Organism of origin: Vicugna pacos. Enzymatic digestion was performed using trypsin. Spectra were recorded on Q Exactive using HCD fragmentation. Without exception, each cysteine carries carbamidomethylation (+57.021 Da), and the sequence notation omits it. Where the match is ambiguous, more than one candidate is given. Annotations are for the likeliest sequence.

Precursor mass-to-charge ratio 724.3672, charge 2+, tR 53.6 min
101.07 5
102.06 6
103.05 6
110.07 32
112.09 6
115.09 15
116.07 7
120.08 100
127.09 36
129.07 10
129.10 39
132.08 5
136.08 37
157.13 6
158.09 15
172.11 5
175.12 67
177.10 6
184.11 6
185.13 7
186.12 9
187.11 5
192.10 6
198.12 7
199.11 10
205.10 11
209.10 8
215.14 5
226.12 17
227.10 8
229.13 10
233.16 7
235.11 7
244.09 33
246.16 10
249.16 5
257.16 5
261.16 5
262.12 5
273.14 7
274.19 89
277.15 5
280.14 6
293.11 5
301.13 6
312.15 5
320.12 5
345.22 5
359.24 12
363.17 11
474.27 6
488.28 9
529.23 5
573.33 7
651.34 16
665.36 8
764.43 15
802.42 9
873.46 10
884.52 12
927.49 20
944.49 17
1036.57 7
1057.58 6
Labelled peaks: 175.12 is y1+, 274.19 is y2+, 665.36 is y5+, 802.42 is y6+, 873.46 is y7+, 944.49 is y8+, 1057.58 is y9+, 129.07 is b2+, 244.09 is b3+, 158.09 is y1-NH3+, 257.16 is y2-NH3+, 101.07 is a2+, 157.13 is int(LA-CO), 185.13 is int(LA), 209.10 is int(AH), 233.16 is int(FL-CO), 249.16 is int(YL-CO), 261.16 is int(FL), 273.14 is int(HY-CO), 277.15 is int(YL), 280.14 is int(AAH), 301.13 is int(HY), 320.12 is int(GDF), 110.07 is Imm-H, 112.09 is Imm-R-NH3, 120.08 is Imm-F, 136.08 is Imm-Y
Ranked matches: {"AGDFLAAHYLDVR": 0.99}
Chemical formula: C66H98N18O19
Explained intensity: 58%
Backbone bonds with an ion: 9 of 12
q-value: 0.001
Protein's organism: Vicugna pacos
Stretches of unproven order: A1-G2, Y9-D11